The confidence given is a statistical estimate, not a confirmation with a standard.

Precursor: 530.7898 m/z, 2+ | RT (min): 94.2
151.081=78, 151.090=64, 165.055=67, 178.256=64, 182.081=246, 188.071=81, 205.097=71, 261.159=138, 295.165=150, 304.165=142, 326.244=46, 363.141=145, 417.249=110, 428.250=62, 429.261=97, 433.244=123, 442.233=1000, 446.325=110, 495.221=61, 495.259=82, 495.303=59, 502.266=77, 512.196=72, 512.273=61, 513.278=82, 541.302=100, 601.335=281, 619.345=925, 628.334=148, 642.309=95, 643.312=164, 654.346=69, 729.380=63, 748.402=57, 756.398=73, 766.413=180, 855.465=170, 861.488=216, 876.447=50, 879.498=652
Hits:
  ALFTSVFLY | very high, 99%
Chemical formula: C54H77N9O13; Theoretical neutral mass: 1059.5641 Da; Explained intensity: 67%; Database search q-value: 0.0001; Source protein: Transmembrane protein 201 (TMEM201, Q5SNT2); Protein positions: 654-662; Species: Homo sapiens; Observed mass: 1059.565 Da; Residues the ladder does not order: A1-L2
Matched peaks: 182.08 -> y1, 261.16 -> int. LF, 295.17 -> y2, 433.24 -> b4, 442.23 -> y3, 502.27 -> b5-H2O, 541.30 -> y4, 601.34 -> b6-H2O, 619.35 -> b6, 628.33 -> y5, 729.38 -> y6, 748.40 -> b7-H2O, 766.41 -> b7, 861.49 -> b8-H2O, 876.45 -> y7, 879.50 -> b8

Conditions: Organism of origin: Homo sapiens. Protease digestion: not performed. The instrument in this experiment was Orbitrap Fusion Lumos; ions were fragmented by CID.